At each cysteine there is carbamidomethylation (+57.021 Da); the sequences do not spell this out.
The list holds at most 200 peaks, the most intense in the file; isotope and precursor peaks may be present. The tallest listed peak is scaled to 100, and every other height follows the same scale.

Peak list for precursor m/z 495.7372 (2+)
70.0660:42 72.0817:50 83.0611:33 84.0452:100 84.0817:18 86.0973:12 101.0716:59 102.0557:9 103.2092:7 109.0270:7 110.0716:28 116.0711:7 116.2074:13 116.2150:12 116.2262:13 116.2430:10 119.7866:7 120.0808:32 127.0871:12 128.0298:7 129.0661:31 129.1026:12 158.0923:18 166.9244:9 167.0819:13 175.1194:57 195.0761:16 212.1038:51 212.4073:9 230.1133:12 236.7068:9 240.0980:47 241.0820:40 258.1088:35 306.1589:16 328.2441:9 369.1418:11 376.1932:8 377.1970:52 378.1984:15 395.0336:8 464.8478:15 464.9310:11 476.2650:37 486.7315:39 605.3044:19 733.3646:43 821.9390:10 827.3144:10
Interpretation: QEQEVAMR (0.99)
Calculated mass: 989.4600 Da
Mass error: -0.2 ppm
Explained intensity: 58%
Protein: Laminin subunit alpha-1 (LAMA1, P25391)
Location: 1283-1290
Neutral mass: 989.460 Da
Explained peaks: y1 = 175.1194 | y2 = 306.1589 | y3 = 377.1970 | y4 = 476.2650 | y5 = 605.3044 | y6 = 733.3646 | b2 = 258.1088 | y1-NH3 = 158.0923 | b2-H2O = 240.0980 | b2-NH3 = 241.0820 | b3-NH3 = 369.1418 | a1 = 101.0716 | a2 = 230.1133 | prec-H2O++ = 486.7315 | immonium V = 72.0817 | immonium E-H2O = 84.0452 | immonium E = 102.0557 | y3 13C = 378.1984

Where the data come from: The sample was sourced from Homo sapiens. Conditions of this sample: health: Merkel cell carcinoma; material: extracellular vesicles (exosomes) from cell culture; strain: MCC26. The protein sample was treated with trypsin for digestion. Precursors were fragmented using HCD.